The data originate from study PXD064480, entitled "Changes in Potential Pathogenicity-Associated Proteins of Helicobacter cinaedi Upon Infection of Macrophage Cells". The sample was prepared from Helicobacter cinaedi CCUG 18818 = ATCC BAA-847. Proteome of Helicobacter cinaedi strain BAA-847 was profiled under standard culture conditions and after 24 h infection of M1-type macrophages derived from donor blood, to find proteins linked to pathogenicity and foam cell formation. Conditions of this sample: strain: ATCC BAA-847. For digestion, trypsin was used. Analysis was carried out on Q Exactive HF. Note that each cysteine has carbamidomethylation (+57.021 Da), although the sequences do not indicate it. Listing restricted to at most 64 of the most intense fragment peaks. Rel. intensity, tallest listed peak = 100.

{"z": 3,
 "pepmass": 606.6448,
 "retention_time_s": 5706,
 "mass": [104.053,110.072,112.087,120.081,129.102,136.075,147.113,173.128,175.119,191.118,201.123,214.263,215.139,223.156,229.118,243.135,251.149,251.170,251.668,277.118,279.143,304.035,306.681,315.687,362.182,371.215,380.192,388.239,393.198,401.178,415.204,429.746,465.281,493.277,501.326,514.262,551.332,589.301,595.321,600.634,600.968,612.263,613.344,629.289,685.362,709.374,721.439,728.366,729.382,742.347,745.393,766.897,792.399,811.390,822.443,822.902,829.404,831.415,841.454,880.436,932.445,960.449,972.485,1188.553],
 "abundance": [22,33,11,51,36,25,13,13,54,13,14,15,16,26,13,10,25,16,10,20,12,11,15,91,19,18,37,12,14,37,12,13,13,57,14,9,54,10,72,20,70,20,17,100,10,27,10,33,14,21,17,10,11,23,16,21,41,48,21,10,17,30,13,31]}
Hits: no reliable match
Observed mass: 1816.913 Da